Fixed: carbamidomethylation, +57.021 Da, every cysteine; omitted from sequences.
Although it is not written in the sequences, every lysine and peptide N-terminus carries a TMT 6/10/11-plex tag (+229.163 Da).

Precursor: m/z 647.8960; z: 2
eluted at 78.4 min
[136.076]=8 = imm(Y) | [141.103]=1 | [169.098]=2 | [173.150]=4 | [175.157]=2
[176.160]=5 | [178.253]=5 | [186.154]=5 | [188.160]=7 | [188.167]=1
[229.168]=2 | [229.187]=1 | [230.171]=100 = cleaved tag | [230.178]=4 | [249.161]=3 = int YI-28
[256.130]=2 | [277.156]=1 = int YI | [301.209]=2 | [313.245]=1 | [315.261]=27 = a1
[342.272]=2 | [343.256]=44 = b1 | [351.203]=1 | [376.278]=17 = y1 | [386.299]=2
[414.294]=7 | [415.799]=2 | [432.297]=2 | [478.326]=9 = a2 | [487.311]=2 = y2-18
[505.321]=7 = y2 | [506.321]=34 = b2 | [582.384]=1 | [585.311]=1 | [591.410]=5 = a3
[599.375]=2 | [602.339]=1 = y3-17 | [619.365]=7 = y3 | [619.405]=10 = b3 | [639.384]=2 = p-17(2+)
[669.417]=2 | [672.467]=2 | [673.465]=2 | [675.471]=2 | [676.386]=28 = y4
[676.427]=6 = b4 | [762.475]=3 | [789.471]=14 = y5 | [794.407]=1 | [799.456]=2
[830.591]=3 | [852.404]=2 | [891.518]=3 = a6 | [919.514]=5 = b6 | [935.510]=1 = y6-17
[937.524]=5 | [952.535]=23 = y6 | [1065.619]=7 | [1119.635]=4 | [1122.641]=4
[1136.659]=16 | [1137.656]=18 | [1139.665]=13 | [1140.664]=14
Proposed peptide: LYIGNEK, probability 99%
Modifications: only the fixed ones; Molecular formula: C54[13C]8H101N11[15N]2O16; Monoisotopic mass: 1293.7698 Da; Mass error: +5.9 ppm; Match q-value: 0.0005; Source protein: Flagellar hook-associated protein 1 (flgK, B8FTW0); Protein positions: 241-247; Protein's organism: Desulfitobacterium hafniense; Measured neutral mass: 1293.777 Da; Stretches of unproven order: none

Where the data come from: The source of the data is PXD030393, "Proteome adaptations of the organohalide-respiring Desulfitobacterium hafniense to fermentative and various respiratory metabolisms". Species of origin: Desulfitobacterium hafniense DCB-2. The sample: strain: DCB-2; material: cells; extract: OFF-Gel peptide fraction; fraction: 07. The digest was prepared with trypsin. Spectra from Orbitrap Fusion Lumos, fragmentation method HCD.